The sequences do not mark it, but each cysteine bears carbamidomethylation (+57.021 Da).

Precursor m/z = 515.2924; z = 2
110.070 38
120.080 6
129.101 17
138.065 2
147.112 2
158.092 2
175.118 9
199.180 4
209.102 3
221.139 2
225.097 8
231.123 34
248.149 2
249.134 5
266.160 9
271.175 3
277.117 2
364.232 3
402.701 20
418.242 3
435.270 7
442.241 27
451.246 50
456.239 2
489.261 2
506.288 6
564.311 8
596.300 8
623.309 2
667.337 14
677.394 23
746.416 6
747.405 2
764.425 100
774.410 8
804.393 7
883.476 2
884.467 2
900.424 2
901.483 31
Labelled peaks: y1 +R 175.12; y3 +FL 435.27; y4 +E 564.31; y5 +L 677.39; y6 +S 764.43; y7 +H 901.48; y7^2+ 451.25; b2 +KH 266.16; y1-NH3 158.09; y2-NH3 271.18; y3-NH3 418.24; y6-H2O 746.42; y6-NH3 747.41; y7-H2O 883.48; y7-H2O^2+ 442.24; b2-H2O 248.15; b2-NH3 249.13; parent-H2O^2+ 506.29; int. HS 225.10; int. EF 277.12; imm(H) 110.07; imm(F) 120.08
Interpretation: KHSLEFLR
Assignment confidence: 0.99
Modifications: none
Elemental formula: C47H76N14O12
Calculated monoisotopic mass: 1028.5767 Da
Error: -6.3 ppm
Matched intensity: 72%
Cleavages seen: 6 of 7
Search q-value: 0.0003
Source protein: Asparagine--tRNA ligase (asnC, A5FME6)
Protein positions: 108-115
Precursor neutral mass: 1028.570 Da

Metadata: The sample derives from Flavobacterium johnsoniae UW101. Conditions of this sample: strain: UW101; material: soluble fraction; extract: SDS-PAGE gel bands, trypsin digest. Digestion protease: trypsin. The instrument used was Orbitrap Fusion Lumos.